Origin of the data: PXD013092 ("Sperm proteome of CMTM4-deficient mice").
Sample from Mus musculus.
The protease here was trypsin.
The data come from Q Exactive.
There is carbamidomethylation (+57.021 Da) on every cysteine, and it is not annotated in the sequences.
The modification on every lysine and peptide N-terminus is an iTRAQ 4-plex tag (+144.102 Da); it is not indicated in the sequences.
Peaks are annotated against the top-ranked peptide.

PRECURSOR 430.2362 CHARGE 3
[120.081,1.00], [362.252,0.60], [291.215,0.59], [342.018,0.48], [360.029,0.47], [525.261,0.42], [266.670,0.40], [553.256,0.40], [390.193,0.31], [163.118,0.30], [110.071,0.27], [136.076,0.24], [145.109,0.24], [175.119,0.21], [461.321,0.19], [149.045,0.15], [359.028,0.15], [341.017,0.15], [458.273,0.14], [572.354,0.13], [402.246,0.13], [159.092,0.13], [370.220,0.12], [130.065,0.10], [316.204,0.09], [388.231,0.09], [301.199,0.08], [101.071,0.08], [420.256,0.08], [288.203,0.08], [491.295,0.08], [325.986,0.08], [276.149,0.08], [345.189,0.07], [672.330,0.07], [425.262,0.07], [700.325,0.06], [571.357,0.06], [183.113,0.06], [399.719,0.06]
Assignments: 291.215 y1 | 362.252 y2 | 461.321 y3 | 276.149 b1 | 390.193 b2 | 553.256 b3 | 700.325 b4 | 572.354 y4-NH3 | 525.261 a3 | 672.330 a4 | 101.071 imm. Q | 120.081 imm. F | 136.076 imm. Y | 145.109 whole tag
Likeliest peptide: MNYFQVAK, confident
Mods: only the fixed ones
Molecular formula: C54[13C]6H93N13[15N]2O14S
Bonds covered: 7 of 7
From protein: Ubiquitin carboxyl-terminal hydrolase 7 (Usp7, Q6A4J8)
Species: Mus musculus
Measured neutral mass: 1287.687 Da
Order not shown by the fragments: none